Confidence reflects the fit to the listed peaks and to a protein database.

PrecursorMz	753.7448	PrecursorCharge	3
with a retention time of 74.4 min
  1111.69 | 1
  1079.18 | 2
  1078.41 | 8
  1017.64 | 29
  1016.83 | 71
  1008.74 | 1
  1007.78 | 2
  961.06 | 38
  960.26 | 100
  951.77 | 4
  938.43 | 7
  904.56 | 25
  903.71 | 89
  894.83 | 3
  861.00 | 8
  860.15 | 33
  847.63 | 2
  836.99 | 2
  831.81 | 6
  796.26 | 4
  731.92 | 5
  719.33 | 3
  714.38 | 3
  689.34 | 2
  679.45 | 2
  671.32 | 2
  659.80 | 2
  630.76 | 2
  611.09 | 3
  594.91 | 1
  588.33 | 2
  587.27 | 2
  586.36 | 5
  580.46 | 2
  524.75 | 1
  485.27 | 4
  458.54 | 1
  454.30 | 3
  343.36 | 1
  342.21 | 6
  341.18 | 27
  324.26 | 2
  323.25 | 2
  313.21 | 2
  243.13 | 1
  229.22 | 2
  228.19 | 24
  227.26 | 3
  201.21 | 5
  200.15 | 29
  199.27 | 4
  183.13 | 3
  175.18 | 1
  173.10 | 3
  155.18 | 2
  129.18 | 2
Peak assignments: 611.09 is y10++, 731.92 is y12++, 796.26 is y13++, 860.15 is y15++, 903.71 is y16++, 960.26 is y17++, 1016.83 is y18++, 228.19 is b2, 341.18 is b3, 454.30 is b4, 200.15 is a2, 313.21 is a3
Likeliest peptide: NLLLSGAQLEASRNIVQNYR
Match probability: 0.99
Mods: none
Elemental formula: C97H163N31O31
Calculated monoisotopic mass: 2258.2131 Da
Matched intensity: 65%
Backbone bonds with an ion: 7 of 19
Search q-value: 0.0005
Source protein: Sideroflexin-3 (SFXN3, Q9BWM7)
Taxon: Homo sapiens
Measured neutral mass: 2258.213 Da
Order taken from the database: N1-L2, G6-A7, L9-E10, A11-R20

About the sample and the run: The sample was obtained from Homo sapiens. Interactome study of the invadopodia scaffold protein TKS5 (SH3PXD2A) in MDA-MB-231 breast cancer cells plated for 90 min on fibrillar type I collagen. Anti-GFP immunoprecipitates from cells stably expressing TKS5-GFP were compared with those from parental cells not expressing TKS5-GFP, in biological triplicate. Conditions of this sample: strain: MDA-MB-231; material: cell lysate; treatment: plated on fibrillar type I collagen; time: 90 min on collagen; extract: anti-GFP immunoprecipitation (GFP-Trap), on-bead digest. The digest was prepared with trypsin. Run on Orbitrap Fusion, fragmented with HCD. Fragments were measured at unit resolution, so match them within 0.5 m/z.